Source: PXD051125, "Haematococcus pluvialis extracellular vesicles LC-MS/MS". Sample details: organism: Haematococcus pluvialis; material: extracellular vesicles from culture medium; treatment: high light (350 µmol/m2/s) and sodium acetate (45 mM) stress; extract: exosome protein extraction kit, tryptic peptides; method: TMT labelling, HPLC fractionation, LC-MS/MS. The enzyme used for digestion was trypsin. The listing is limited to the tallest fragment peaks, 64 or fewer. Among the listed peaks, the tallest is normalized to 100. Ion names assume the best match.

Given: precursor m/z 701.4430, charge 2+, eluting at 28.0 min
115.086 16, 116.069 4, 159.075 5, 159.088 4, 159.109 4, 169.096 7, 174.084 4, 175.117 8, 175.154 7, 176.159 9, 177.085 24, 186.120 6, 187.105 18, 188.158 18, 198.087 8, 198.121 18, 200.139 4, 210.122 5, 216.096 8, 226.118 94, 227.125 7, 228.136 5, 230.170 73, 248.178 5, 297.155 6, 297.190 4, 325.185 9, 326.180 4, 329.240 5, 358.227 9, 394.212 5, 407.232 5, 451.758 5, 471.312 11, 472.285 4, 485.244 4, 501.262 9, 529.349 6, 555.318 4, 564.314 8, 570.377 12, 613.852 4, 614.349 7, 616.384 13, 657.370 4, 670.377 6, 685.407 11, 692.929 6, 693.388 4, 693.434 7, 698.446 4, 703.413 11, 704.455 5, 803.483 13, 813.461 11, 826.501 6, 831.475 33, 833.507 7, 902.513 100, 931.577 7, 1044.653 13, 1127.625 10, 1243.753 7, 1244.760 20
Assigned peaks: 230.170 (tag ion), 358.227 (b(1)), 471.312 (b(2)), 570.377 (b(3)), 692.929 (p-NH3(2+)), 693.434 (p-NH3(2+) isotope), 698.446 (b(4)), 704.455 (y(4)), 826.501 (b(5)), 931.577 (y(6)), 1044.653 (y(7))
Candidates:
1. [TMT6plex]-QIVQQISK[TMT6plex]: 0.90
Chemical formula: C57[13C]8H114N14[15N]2O17; Calculated mass: 1400.8757 Da; Matched intensity: 20%; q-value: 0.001; From protein: Uncharacterized protein (HaLaN_03088, A0A699YJR9); Protein positions: 170-177